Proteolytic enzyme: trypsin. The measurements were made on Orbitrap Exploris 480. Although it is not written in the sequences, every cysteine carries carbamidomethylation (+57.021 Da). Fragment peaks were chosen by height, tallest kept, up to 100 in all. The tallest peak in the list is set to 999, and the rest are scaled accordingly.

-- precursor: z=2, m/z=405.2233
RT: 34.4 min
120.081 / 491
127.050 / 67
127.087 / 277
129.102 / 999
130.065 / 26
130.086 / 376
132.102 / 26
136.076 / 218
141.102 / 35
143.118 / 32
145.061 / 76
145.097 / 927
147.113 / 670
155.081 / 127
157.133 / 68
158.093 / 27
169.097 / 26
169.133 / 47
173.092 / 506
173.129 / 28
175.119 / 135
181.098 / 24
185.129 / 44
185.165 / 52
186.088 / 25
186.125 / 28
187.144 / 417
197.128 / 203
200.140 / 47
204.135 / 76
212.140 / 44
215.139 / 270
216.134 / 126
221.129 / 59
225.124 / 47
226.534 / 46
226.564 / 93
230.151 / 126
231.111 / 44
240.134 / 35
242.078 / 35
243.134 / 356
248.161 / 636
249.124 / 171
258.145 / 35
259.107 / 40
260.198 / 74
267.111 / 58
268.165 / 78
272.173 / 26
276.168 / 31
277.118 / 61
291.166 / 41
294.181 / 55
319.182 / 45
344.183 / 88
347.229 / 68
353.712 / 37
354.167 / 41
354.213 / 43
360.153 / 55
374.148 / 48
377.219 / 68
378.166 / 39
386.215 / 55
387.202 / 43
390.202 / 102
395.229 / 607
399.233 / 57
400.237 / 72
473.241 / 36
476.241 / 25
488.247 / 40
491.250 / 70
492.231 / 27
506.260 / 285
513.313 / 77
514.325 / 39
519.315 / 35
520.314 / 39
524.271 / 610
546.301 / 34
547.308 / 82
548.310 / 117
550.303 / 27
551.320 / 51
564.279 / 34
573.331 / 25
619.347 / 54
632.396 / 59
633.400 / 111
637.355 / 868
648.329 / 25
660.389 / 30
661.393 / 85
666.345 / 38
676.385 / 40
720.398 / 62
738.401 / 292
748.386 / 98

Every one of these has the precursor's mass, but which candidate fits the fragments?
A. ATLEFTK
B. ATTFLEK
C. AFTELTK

A, i.e. ATLEFTK. The matched b and y ions number 8 for A, 5 for B and 3 for C.

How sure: 99%
Peaks accounted for:
  147.113 y1
  248.161 y2
  395.229 y3
  524.271 y4
  637.355 y5
  319.182 y5^2+
  738.401 y6
  173.092 b2
  129.102 y1-H2O
  130.086 y1-NH3
  230.151 y2-H2O
  377.219 y3-H2O
  506.260 y4-H2O
  619.347 y5-H2O
  720.398 y6-H2O
  155.081 b2-H2O
  268.165 b3-H2O
  145.097 a2
  187.144 internal TL-CO
  197.128 internal TL-H2O
  215.139 internal TL
  221.129 internal FT-CO
  225.124 internal LE-H2O
  231.111 internal FT-H2O
  243.134 internal LE
  249.124 internal FT
  259.107 internal EF-H2O
  277.118 internal EF
  344.183 internal TLE
  360.153 internal EFT-H2O
  378.166 internal EFT
  390.202 internal LEF
  491.250 internal TLEF
  120.081 imm. F